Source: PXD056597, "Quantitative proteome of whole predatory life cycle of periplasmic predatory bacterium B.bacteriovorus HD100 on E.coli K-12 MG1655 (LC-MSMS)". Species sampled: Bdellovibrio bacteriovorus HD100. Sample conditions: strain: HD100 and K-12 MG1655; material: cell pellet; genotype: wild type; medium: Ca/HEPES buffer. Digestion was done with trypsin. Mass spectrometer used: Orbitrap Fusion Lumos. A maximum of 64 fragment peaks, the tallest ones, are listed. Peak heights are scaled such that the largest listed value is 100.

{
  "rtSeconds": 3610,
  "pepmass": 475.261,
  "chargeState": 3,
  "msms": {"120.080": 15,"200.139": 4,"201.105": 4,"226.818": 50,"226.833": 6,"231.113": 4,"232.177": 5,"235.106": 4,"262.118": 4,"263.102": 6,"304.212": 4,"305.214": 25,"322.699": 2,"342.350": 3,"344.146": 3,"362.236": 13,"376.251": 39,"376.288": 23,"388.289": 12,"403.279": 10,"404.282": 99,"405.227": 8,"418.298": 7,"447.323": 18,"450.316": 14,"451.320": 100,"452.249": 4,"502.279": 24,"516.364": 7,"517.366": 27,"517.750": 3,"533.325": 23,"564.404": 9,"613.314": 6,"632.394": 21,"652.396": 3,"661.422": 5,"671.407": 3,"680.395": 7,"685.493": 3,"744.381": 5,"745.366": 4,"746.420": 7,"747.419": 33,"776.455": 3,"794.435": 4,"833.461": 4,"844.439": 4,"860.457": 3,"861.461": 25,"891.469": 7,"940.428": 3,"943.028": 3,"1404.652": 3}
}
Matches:
#1 [TMTpro]-VEFNQPMVR | 99%
Modified residues: a TMTpro tag on the N-terminus | Elemental formula: C57[13C]7H103N15[15N]2O17S | Share of listed intensity explained: 33% | Protein: Putative lipoprotein (Bd0296, Q6MR05) | Residues: 38-46 | Species: Bdellovibrio bacteriovorus | Order not shown by the fragments: M7-R9
Peak labels: 120.08 -> F immonium, 305.21 -> whole tag, 376.29 -> a(1), 404.28 -> b(1), 405.23 -> y(3), 502.28 -> y(4), 533.33 -> b(2), 613.31 -> y(5)-NH3, 652.40 -> a(3), 680.40 -> b(3), 744.38 -> y(6), 794.44 -> b(4)